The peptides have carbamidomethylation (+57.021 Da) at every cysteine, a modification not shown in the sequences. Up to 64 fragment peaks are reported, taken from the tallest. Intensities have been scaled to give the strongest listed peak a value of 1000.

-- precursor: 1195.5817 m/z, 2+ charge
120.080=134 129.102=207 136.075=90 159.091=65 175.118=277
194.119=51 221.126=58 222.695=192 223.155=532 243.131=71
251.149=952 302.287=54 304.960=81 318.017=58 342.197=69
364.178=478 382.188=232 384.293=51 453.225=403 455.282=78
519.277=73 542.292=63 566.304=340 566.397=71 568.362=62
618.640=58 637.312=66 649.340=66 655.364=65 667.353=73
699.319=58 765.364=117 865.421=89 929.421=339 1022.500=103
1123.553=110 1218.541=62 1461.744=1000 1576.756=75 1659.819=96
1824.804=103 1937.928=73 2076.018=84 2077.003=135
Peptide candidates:
1. HLMALTM(+15.99)DPLQTASVQWFER (99%)
Modified residues: oxidation on M7; Mass error: -2.9 ppm; Cleavages seen: 12 of 19; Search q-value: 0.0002; Source protein: Adenylosuccinate lyase (Adsl, P54822); Protein positions: 310-329; Taxon: Mus musculus
Fragment matches:
immonium F	120.080
immonium W	159.091
y(1)	175.118
a(2)	223.155
b(2)	251.149
b(3)-H2O	364.178
b(3)	382.188
b(4)	453.225
b(5)	566.304
y(4)	637.312
b(6)-H2O	649.340
b(6)	667.353
y(5)	765.364
b(8)-CH4SO	865.421
b(8)	929.421
y(8)	1022.500
y(9)	1123.553
y(12)	1461.744
y(13)	1576.756
y(16)	1937.928
y(18)-CH4SO	2076.018

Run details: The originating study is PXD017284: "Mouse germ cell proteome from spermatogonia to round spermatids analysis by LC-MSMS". The sample is from Mus musculus. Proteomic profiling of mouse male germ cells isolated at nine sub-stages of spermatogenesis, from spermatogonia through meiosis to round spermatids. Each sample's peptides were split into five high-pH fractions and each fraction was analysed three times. Digested with trypsin. Setup: Q Exactive HF, HCD.